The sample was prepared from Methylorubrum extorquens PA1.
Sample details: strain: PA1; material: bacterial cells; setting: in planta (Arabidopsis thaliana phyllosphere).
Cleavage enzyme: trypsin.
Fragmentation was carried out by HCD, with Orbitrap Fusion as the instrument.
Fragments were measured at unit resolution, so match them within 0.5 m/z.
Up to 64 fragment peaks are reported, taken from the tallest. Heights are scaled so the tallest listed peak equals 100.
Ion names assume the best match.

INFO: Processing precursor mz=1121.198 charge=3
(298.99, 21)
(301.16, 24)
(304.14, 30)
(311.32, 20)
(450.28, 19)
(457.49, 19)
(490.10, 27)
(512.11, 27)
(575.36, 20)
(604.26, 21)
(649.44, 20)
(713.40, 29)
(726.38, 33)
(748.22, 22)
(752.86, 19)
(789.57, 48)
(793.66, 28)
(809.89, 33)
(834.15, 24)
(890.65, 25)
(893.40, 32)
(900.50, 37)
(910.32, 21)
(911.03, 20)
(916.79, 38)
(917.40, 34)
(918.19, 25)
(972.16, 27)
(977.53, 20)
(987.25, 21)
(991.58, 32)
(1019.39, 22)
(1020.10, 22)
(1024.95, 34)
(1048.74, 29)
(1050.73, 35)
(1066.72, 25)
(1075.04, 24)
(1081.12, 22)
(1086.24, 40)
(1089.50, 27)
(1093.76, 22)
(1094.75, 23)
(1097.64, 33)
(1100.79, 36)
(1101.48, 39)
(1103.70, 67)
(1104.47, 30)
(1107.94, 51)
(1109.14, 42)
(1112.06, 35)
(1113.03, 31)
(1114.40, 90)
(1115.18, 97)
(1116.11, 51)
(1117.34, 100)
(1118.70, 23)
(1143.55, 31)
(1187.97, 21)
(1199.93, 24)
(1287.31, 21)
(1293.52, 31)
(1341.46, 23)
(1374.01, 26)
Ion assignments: {"y2": 304.14, "y3": 490.10, "b10^2+": 512.11, "y4": 604.26, "y6": 789.57, "y14^2+ or y7": 890.65, "y8": 991.58, "precursor-18^3+": 1115.18, "b24^2+": 1287.31}
Candidate: LRPDPGSTPTAMSLASAYVYYETTGQNWER (0.90)
PTMs: none
Explained intensity: 16%
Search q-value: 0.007
Order not shown by the fragments: L1-T10, A11-E22, G25-Q26, E29-R30